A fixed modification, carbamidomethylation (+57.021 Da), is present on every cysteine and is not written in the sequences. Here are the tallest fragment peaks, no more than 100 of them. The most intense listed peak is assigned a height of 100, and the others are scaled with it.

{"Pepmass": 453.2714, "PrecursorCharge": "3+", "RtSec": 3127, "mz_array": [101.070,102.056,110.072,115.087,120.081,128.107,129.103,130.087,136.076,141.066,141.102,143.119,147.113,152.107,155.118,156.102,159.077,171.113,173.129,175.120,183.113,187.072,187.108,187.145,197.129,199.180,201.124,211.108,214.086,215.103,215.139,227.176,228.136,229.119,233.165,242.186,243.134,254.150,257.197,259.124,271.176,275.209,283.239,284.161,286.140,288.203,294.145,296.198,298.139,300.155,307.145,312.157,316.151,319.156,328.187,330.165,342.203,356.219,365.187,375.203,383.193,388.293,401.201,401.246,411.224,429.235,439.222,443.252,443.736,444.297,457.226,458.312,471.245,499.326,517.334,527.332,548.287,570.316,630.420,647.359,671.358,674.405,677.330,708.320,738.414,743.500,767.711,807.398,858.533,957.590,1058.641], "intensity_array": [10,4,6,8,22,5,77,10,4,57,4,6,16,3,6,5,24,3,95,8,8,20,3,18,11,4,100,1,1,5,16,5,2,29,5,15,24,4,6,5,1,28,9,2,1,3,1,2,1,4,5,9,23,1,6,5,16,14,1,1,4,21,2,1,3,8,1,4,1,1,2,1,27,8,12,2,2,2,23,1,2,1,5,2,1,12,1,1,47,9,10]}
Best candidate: ADITVDILEIKK
Estimated confidence: 99%
PTMs: none
Molecular formula: C61H108N14O20
Calculated mass: 1356.7864 Da
Mass error: +4.4 ppm
Matched intensity: 44%
Bonds covered: 10 of 11
Precursor neutral mass: 1356.792 Da
Assigned peaks: y1-18 = 129.103; y7 = 858.533; y2 = 275.209; int(DILE) = 471.245; a2 = 159.077; int(TVD) = 316.151; y5 = 630.420; y3 = 388.293; b2 = 187.072; y1 = 147.113; int(DIL) = 342.203; int(ILE) = 356.219; y4 = 517.334; y6 = 743.500; y1-17 = 130.087; y9 = 1058.641; int(DIT-18) = 312.157; y8 = 957.590; y4-18 = 499.326; int(DITV) = 429.235; y2-18 = 257.197; int(VDI) = 328.187; int(DIT) = 330.165; b4-18 = 383.193; immonium E = 102.056; b3 = 300.155; b4 = 401.201; int(TVD-18) = 298.139

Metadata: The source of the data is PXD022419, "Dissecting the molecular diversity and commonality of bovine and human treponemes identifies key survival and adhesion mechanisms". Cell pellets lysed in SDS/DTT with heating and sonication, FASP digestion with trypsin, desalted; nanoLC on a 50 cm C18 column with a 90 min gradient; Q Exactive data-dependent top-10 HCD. Sample conditions: material: cell pellet. Protease used: trypsin. Mass spectrometer: Q Exactive.